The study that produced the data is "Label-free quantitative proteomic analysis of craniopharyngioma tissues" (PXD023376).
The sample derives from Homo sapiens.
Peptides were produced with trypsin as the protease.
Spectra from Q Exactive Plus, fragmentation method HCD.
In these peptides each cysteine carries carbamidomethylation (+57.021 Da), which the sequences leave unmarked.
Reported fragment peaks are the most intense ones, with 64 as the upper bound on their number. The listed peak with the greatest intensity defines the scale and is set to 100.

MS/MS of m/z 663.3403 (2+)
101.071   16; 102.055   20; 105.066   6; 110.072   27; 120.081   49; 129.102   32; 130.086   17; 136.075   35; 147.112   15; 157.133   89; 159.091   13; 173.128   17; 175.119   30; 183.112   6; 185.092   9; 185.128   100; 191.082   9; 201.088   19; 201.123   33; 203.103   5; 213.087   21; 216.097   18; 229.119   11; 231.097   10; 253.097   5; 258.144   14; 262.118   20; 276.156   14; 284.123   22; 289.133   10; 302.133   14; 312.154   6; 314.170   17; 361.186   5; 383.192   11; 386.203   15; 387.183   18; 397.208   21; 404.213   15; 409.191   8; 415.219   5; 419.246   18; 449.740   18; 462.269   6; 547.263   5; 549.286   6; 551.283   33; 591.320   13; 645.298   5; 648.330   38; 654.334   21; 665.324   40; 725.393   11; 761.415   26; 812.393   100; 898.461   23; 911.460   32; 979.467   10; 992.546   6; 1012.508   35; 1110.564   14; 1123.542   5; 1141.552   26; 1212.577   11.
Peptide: LAETVFNFQEK, probability 99%
Modifications: none | Precursor error: -0.2 ppm | Share of listed intensity explained: 70% | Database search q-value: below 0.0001 | Protein: Cytoplasmic dynein 1 heavy chain 1 (DYNC1H1, Q14204) | Protein positions: 836-846
Ion assignments:
101.071   16 [immonium Q]; 102.055   20 [immonium E]; 105.066   6 [n/a]; 110.072   27 [n/a]; 120.081   49 [immonium F]; 129.102   32 [y1-H2O]; 130.086   17 [y1-NH3]; 136.075   35 [n/a]; 147.112   15 [y1]; 157.133   89 [a2]; 159.091   13 [n/a]; 173.128   17 [int TV-CO]; 175.119   30 [n/a]; 183.112   6 [int TV-H2O]; 185.092   9 [n/a]; 185.128   100 [b2]; 191.082   9 [n/a]; 201.088   19 [int AE]; 201.123   33 [int TV]; 203.103   5 [int ET-CO]; 213.087   21 [int ET-H2O]; 216.097   18 [n/a]; 229.119   11 [n/a]; 231.097   10 [int ET]; 253.097   5 [n/a]; 258.144   14 [y2-H2O]; 262.118   20 [int FN]; 276.156   14 [y2]; 284.123   22 [int AET-H2O]; 289.133   10 [n/a]; 302.133   14 [int AET]; 312.154   6 [n/a]; 314.170   17 [b3]; 361.186   5 [int VFN]; 383.192   11 [n/a]; 386.203   15 [y3-H2O]; 387.183   18 [y3-NH3]; 397.208   21 [b4-H2O]; 404.213   15 [y3]; 409.191   8 [n/a]; 415.219   5 [b4]; 419.246   18 [n/a]; 449.740   18 [n/a]; 462.269   6 [n/a]; 547.263   5 [n/a]; 549.286   6 [n/a]; 551.283   33 [y4]; 591.320   13 [n/a]; 645.298   5 [n/a]; 648.330   38 [n/a]; 654.334   21 [prec-H2O²⁺]; 665.324   40 [y5]; 725.393   11 [n/a]; 761.415   26 [n/a]; 812.393   100 [y6]; 898.461   23 [n/a]; 911.460   32 [y7]; 979.467   10 [n/a]; 992.546   6 [n/a]; 1012.508   35 [y8]; 1110.564   14 [n/a]; 1123.542   5 [y9-H2O]; 1141.552   26 [y9]; 1212.577   11 [y10].